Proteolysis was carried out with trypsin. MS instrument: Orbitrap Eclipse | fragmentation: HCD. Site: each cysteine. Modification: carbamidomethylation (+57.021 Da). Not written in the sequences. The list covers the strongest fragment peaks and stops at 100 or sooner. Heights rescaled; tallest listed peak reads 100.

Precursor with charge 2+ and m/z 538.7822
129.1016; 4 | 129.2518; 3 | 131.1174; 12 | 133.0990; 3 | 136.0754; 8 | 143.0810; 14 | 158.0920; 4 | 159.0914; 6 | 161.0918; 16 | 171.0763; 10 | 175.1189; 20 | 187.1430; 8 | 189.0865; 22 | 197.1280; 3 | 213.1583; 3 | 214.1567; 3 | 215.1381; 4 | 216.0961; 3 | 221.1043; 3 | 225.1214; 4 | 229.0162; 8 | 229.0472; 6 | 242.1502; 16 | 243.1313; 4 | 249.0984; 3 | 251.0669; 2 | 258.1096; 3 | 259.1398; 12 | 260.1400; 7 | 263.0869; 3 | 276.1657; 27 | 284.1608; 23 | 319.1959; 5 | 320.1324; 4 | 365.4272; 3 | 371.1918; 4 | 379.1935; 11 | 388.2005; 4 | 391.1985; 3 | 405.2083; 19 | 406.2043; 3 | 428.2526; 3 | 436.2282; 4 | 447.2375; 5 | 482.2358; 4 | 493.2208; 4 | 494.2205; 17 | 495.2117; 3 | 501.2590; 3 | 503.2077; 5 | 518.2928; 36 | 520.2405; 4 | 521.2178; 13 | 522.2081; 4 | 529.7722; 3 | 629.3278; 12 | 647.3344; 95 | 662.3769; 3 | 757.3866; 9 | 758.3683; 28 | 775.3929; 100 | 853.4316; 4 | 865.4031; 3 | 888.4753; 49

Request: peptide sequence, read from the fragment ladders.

Precursor m/z = 538.7822, charge = 2+, neutral mass = 1075.550 Da.

Beginning at water plus a proton (19.018), read the y ions from the C-terminus:
y1 175.1189: +156.1011 = R
y2 276.1657: +101.0468 = T
y3 405.2083: +129.0426 = E
y4 518.2928: +113.0845 = L/I
y5 647.3344: +129.0416 = E
y6 775.3929: +128.0585 = Q
y7 888.4753: +113.0824 = L/I
Taking the last y ion from MH+ leaves 188.08 = a gap that may be G + M, or S + T (this step gives no order)

Result: [gap 188.08]LQELETR, incomplete where a mass is shown. I and L are not distinguished.

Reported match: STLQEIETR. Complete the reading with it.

ST weighs 188.080, for the gap of 188.08.
The whole peptide comes to 1075.551 Da, against 1075.550 measured.

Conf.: 99%
Explained peaks: {"175.1189": "y1", "276.1657": "y2", "405.2083": "y3", "518.2928": "y4", "647.3344": "y5", "775.3929": "y6", "388.2005": "y6 2+", "888.4753": "y7", "189.0865": "b2", "158.0920": "y1-NH3", "259.1398": "y2-NH3", "629.3278": "y5-H2O", "757.3866": "y6-H2O", "758.3683": "y6-NH3", "379.1935": "y6-H2O 2+", "436.2282": "y7-NH3 2+", "171.0763": "b2-H2O", "284.1608": "b3-H2O", "161.0918": "a2", "529.7722": "prec-H2O 2+", "187.1430": "internal-TL-CO", "197.1280": "internal-TL-H2O", "214.1567": "internal-LQ-CO", "215.1381": "internal-TL", "225.1214": "internal-EI-H2O", "242.1502": "internal-LQ", "243.1313": "internal-EI", "258.1096": "internal-QE", "371.1918": "internal-LQE"}